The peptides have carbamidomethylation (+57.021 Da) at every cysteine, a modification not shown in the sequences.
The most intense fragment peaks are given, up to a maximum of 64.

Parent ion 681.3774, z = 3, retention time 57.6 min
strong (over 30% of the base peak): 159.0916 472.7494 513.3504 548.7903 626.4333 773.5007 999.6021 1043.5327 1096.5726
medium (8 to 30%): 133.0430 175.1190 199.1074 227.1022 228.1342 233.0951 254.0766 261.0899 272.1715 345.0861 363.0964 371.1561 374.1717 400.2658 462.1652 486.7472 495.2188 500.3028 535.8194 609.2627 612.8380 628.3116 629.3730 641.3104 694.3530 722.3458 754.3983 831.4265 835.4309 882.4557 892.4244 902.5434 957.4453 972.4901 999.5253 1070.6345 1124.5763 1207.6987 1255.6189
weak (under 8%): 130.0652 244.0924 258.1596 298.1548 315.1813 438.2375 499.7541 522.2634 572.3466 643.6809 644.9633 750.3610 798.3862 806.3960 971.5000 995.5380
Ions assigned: 175.1190 y1; 199.1074 internal PE-28; 227.1022 internal PE; 228.1342 b2; 244.0924 internal NE; 272.1715 y2; 374.1717 internal PEF; 400.2658 y3; 486.7472 b8^2; 495.2188 internal EDHL; 500.3028 y8^2; 513.3504 y4; 522.2634 b9^2; 535.8194 y9^2; 609.2627 b5; 626.4333 y5; 643.6809 y16^3; 694.3530 a6; 722.3458 b6; 773.5007 y6; 835.4309 b7; 902.5434 y7; 972.4901 b8; 999.6021 y8; 1043.5327 b9; 1070.6345 y9; 1207.6987 y10
Hits:
#1 LNEDHLLHAPEFIIKPR	0.99
Modifications: none
Calculated monoisotopic mass: 2041.1109 Da
Mass error: -0.3 ppm
Explained intensity: 51%
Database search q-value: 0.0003
Protein's organism: Mus musculus
Order taken from the database: E3-H5

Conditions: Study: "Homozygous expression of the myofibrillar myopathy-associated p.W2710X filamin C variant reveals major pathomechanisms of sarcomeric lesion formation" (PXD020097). The sample is from Mus musculus. Conditions of this sample: material: soleus muscle fiber sarcoplasm, laser-microdissected; extract: tryptic digest. Enzymatic digestion was performed using trypsin. Run on Q Exactive.